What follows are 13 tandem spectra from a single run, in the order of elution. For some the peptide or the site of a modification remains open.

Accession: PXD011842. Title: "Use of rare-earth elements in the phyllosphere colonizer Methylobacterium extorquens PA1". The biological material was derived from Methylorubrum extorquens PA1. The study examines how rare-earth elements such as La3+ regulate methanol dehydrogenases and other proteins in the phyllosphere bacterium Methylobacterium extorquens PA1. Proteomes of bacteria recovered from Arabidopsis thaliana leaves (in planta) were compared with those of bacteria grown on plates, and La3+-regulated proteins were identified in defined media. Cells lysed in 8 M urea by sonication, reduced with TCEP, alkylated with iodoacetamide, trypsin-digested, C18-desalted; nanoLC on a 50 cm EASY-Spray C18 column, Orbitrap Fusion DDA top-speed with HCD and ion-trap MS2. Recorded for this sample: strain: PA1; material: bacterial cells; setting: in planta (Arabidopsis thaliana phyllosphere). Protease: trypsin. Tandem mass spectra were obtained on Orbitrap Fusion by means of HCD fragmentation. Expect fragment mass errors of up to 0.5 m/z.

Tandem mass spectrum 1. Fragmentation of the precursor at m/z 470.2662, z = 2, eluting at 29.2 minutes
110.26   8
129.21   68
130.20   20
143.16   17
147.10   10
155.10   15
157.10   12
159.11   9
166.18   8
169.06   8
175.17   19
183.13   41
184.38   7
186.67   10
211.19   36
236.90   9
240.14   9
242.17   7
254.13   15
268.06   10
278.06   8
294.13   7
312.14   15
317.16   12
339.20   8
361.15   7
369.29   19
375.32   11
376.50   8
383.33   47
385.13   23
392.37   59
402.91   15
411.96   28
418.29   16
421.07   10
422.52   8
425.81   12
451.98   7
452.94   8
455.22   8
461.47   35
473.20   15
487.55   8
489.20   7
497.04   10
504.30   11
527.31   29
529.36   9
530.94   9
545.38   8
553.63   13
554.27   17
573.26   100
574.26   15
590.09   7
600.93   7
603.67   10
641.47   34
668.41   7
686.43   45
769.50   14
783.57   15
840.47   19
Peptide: VGPLTPAER, probability 95%
Formula: C41H70N12O13
Labelled peaks: y5 (573.26), a2 (129.21), y7(2+) (392.37), y6 (686.43), prec-H2O(2+) (461.47), y8 (840.47), y1 (175.17), y5 iso1 (574.26), y7 (783.57), b3 (254.13), b2 (157.10), y3 (375.32), y4(2+) (236.90), y4-NH3 (455.22), y6-H2O (668.41)

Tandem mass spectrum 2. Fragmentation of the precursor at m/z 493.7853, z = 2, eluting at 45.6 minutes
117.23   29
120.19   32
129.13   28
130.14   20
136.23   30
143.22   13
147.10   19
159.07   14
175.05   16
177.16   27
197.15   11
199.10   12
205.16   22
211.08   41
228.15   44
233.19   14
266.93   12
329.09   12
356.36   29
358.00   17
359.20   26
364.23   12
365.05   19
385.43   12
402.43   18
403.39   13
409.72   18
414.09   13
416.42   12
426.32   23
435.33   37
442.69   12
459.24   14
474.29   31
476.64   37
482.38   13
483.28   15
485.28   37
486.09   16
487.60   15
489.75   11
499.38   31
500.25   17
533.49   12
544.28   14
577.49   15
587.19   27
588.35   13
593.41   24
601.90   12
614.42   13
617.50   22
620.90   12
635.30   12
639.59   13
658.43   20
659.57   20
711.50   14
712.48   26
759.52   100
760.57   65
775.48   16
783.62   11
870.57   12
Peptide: VQTALDALR, probability 90%
Formula: C42H75N13O14
Labelled peaks: y7 (759.52), b2 (228.15), b2-NH3 (211.08), y4 (474.29), y3 (359.20), y6 (658.43), y1 (175.05), b3 (329.09)

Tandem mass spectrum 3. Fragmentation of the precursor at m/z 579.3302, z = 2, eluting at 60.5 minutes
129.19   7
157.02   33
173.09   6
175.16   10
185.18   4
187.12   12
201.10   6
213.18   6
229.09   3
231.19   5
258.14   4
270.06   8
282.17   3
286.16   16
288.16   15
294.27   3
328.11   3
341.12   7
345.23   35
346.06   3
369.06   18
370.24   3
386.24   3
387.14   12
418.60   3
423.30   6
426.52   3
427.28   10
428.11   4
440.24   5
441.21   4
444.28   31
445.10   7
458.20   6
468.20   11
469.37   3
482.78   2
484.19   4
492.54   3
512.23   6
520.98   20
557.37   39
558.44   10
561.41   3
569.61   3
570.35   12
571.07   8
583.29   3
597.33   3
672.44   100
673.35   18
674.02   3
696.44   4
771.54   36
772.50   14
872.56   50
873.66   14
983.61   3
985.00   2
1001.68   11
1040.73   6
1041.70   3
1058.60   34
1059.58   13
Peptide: VGESVEIVGIR, probability 90%
Formula: C50H88N14O17
Labelled peaks: y8 (872.56), y5 (557.37), y3 (345.23), y10 (1058.60), b2 (157.02), y4 (444.28), y10-H2O(2+) (520.98), b3 (286.16), y2 (288.16), y8 iso1 (873.66), y10 iso1 (1059.58), prec-H2O(2+) (570.35), y9 (1001.68), y4-NH3 (427.28), y1 (175.16), y5 iso1 (558.44), a2 (129.19), y4 iso1 (445.10), b7-H2O (696.44), a3 (258.14), y4-NH3 iso1 (428.11), y3-NH3 (328.11), b6-H2O (583.29)

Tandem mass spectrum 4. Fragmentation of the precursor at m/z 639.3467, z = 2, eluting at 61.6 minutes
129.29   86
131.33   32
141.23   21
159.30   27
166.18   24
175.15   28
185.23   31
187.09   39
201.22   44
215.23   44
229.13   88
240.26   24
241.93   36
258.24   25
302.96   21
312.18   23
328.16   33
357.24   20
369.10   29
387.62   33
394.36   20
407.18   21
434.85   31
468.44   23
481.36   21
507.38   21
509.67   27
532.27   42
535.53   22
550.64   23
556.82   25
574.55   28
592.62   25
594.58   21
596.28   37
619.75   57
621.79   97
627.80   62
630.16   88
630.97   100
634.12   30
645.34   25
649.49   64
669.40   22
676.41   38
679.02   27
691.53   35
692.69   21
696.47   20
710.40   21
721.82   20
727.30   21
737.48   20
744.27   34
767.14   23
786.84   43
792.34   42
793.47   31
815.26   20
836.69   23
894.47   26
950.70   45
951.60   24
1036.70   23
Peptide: VEVSAFLTANAR, probability 90%
Formula: C56H92N16O18
Labelled peaks: b2 (229.13), prec-H2O(2+) (630.16), a2 (201.22), y5 (532.27), y7 (792.34), b3 (328.16), y1 (175.15), y6 (645.34)

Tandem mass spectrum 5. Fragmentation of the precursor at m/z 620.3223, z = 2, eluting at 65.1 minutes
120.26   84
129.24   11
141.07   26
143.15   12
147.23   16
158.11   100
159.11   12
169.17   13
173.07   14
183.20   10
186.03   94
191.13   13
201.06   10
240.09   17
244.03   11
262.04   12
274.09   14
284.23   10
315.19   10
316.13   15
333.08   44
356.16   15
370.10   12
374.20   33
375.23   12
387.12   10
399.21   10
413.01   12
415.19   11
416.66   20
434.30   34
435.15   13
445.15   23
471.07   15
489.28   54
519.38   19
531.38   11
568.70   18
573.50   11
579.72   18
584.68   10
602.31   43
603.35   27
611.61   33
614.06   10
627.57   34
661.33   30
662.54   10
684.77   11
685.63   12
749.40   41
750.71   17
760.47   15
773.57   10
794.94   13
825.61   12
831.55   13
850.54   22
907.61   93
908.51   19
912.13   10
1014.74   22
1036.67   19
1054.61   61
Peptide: no peptide assigned

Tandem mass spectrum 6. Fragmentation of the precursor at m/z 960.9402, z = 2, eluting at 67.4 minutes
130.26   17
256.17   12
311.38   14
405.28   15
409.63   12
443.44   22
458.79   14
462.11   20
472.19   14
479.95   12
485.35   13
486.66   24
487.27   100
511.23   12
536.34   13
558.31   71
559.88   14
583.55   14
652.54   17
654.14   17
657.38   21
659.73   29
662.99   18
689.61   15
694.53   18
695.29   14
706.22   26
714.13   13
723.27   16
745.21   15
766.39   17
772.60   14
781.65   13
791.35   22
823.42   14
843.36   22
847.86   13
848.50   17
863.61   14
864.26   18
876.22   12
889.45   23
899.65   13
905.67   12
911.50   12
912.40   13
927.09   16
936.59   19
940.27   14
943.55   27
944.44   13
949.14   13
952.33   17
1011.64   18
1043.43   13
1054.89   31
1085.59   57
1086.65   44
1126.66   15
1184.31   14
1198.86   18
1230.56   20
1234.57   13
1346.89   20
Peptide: unidentified

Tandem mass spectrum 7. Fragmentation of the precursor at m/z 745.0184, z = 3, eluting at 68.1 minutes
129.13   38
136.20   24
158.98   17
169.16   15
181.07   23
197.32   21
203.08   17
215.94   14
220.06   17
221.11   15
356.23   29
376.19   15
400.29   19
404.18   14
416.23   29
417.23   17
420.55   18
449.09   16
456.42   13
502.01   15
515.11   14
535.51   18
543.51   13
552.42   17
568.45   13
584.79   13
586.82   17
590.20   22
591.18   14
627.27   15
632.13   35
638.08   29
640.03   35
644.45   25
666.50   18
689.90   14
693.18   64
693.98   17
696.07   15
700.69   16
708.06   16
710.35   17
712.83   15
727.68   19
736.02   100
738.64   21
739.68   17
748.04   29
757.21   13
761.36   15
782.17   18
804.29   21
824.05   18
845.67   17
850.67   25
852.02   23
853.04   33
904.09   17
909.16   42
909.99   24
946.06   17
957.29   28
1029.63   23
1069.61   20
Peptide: no confident match

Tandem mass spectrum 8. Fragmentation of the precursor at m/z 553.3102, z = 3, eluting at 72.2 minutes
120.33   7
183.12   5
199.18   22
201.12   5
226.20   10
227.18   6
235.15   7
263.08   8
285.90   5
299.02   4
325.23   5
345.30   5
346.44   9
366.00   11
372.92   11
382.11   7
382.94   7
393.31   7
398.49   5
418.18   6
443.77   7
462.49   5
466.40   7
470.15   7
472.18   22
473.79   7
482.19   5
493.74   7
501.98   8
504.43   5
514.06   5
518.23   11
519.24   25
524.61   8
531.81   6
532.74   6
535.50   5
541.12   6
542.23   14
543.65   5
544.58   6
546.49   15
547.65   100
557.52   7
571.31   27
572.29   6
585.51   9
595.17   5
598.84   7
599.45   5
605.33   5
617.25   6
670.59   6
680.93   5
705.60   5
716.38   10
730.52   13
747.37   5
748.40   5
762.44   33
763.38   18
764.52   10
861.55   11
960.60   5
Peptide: unassigned

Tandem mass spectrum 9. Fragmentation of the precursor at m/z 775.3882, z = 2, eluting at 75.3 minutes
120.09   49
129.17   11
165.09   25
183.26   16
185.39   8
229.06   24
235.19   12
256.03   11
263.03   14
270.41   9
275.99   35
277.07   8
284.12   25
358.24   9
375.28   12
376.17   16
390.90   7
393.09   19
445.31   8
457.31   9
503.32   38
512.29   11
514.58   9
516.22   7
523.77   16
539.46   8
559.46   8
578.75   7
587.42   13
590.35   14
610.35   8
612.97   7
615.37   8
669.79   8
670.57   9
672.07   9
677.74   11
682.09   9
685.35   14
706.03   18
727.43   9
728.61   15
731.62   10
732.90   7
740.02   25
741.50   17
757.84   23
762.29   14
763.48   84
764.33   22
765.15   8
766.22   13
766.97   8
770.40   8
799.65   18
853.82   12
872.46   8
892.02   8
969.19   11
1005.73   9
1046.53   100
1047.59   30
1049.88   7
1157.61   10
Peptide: IDFQPWPYPSATK, probability 85%
Formula: C75H104N16O20
Labelled peaks: y9 (1046.53), y7 (763.48), imm. F (120.09), y5 (503.32), b2 (229.06), y7 iso1 (764.33), y9(2+) (523.77), b3 (376.17), y1-H2O (129.17), y10-NH3 (1157.61), b3-H2O (358.24), b6-NH3 (770.40), y10-H2O(2+) (578.75)

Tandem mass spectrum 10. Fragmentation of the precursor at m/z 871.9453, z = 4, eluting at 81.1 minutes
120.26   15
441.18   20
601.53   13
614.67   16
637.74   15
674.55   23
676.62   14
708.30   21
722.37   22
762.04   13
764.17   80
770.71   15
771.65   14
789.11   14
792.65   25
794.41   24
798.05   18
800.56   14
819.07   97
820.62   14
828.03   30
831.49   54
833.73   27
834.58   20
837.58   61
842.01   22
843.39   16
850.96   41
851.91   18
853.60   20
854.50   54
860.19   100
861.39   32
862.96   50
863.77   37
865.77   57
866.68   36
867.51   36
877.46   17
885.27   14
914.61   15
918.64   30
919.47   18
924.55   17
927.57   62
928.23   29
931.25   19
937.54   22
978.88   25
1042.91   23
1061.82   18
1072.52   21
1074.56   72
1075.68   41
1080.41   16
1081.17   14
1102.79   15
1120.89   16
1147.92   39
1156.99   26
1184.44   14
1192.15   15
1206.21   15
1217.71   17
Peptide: no reliable match

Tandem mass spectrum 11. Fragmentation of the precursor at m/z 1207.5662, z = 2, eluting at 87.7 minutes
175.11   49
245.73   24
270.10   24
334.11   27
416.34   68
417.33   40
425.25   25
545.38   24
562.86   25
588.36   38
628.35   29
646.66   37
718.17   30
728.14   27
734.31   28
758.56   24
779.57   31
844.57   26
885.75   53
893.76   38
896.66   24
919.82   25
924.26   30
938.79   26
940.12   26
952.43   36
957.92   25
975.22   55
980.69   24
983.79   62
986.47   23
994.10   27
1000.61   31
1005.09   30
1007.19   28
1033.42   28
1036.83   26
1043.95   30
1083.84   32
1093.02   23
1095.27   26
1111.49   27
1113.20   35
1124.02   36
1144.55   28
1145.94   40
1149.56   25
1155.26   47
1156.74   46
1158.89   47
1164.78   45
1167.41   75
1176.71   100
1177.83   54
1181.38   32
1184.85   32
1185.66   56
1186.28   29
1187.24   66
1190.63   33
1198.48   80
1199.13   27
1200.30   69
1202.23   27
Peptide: unidentified

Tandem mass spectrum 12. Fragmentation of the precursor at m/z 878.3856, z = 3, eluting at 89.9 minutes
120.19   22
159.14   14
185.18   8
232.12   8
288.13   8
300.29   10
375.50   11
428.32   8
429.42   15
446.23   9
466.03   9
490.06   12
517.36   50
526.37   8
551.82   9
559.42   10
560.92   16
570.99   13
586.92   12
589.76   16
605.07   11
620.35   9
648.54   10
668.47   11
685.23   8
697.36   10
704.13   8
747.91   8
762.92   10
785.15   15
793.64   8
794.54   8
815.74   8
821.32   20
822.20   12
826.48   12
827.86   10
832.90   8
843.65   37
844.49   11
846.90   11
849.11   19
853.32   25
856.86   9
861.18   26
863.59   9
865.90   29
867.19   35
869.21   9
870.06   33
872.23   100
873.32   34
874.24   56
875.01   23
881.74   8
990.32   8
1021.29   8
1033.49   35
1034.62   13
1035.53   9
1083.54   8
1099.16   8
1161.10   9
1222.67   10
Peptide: ASFSALTTENGWFGMPDNC[Carbamidomethyl]TVDGR, probability 75%
Labelled peaks: prec-H2O(3+) (872.23), y9(2+) (517.36), y9 (1033.49), imm. F (120.19), y7 (821.32), y9 iso1 (1034.62), y7 iso1 (822.20), b6-H2O (559.42), y4 (446.23), y15(2+) (863.59), y12(2+) (685.23), b3-H2O (288.13), y4-H2O (428.32), y2 (232.12)

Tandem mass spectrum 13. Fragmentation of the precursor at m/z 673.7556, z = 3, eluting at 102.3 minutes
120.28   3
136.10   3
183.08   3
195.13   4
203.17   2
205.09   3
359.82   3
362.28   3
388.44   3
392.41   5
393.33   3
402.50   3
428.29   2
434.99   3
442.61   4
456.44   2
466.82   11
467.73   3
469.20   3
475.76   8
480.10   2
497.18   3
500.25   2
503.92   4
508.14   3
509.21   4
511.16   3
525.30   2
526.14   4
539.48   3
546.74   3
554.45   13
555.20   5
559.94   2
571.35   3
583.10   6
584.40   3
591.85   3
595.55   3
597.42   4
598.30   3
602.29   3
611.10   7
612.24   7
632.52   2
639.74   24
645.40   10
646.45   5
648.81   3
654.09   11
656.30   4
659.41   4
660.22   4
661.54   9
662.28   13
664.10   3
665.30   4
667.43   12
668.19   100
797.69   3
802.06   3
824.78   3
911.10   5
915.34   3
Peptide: unassigned